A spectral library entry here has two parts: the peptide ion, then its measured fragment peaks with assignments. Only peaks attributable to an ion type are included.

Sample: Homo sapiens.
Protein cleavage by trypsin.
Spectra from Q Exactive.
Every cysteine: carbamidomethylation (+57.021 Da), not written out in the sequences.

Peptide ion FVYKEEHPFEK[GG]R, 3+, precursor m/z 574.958
110.071 | 18 [immonium H]
120.080 | 100 [immonium F]
136.075 | 29 [immonium Y]
219.149 | 69 [a2]
247.142 | 25 [b2]
395.712 | 32 [y5(2+)]
417.257 | 15 [y2]
438.559 | 17 [y9(3+)]
492.912 | 12 [y10(3+)]
546.301 | 21 [y3]
584.280 | 14 [y8-H2O(2+)]
657.326 | 15 [y9(2+)]
657.830 | 21 [y9(2+)+i]
738.865 | 76 [y10(2+)]
790.425 | 65 [y5]
927.482 | 14 [y6]
How sure: 0.99